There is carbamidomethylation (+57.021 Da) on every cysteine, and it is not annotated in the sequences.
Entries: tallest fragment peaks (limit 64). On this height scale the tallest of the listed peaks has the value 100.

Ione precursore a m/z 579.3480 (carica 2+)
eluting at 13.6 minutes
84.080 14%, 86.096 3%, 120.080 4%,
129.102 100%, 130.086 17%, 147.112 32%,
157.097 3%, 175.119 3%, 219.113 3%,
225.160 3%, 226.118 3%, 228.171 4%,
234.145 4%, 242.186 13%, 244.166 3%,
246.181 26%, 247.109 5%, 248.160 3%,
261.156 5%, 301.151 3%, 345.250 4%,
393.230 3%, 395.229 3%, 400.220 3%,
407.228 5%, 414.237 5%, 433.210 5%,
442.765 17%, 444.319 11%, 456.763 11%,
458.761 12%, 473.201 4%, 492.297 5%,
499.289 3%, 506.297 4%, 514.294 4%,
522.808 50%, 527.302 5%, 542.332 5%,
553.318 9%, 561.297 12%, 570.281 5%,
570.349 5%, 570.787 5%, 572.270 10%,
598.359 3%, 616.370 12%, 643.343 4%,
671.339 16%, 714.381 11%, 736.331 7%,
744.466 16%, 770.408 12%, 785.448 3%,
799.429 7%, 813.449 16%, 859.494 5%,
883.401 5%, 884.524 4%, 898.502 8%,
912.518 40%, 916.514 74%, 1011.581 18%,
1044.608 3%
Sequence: LKGDKGDVVVK
Est. probability: 0.99
Chemical formula: C51H92N14O16
Precursor error: -0.1 ppm
Matched intensity: 76%
Bond coverage: 9 of 10
Annotated peaks:
84.080 14% = imm K-NH3, 86.096 3% = imm L/I, 120.080 4% = none,
129.102 100% = y1-H2O, 130.086 17% = y1-NH3, 147.112 32% = y1,
157.097 3% = none, 175.119 3% = none, 219.113 3% = none,
225.160 3% = b2-NH3, 226.118 3% = none, 228.171 4% = y2-H2O,
234.145 4% = none, 242.186 13% = b2, 244.166 3% = none,
246.181 26% = y2, 247.109 5% = none, 248.160 3% = none,
261.156 5% = none, 301.151 3% = int. KGD, 345.250 4% = y3,
393.230 3% = none, 395.229 3% = none, 400.220 3% = int. KGDV,
407.228 5% = b8++, 414.237 5% = b4, 433.210 5% = none,
442.765 17% = none, 444.319 11% = y4, 456.763 11% = b9++,
458.761 12% = y9++, 473.201 4% = none, 492.297 5% = none,
499.289 3% = none, 506.297 4% = b10++, 514.294 4% = y10-NH3++,
522.808 50% = y10++, 527.302 5% = none, 542.332 5% = b5,
553.318 9% = none, 561.297 12% = none, 570.281 5% = none,
570.349 5% = prec-H2O++, 570.787 5% = none, 572.270 10% = none,
598.359 3% = y6-H2O, 616.370 12% = y6, 643.343 4% = none,
671.339 16% = none, 714.381 11% = b7, 736.331 7% = none,
744.466 16% = y7, 770.408 12% = none, 785.448 3% = none,
799.429 7% = none, 813.449 16% = b8, 859.494 5% = y8,
883.401 5% = none, 884.524 4% = a9, 898.502 8% = y9-H2O,
912.518 40% = b9, 916.514 74% = y9, 1011.581 18% = b10,
1044.608 3% = y10

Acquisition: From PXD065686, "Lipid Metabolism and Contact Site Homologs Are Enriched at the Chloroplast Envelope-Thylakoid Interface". Species: Lathyrus oleraceus. Pea chloroplasts were lysed, and membranes were separated on discontinuous then continuous sucrose gradients. Fractions were TCA-precipitated, gel-loaded and digested in-gel with trypsin. Peptides were run by nano-LC-MS/MS on a CSH C18 column with an Orbitrap Eclipse and searched with Mascot. Conditions of this sample: material: chloroplast membrane fraction; extract: sucrose gradient membrane fraction, in-gel tryptic digest. Protein cleavage by trypsin. The measurements were made on Orbitrap Eclipse.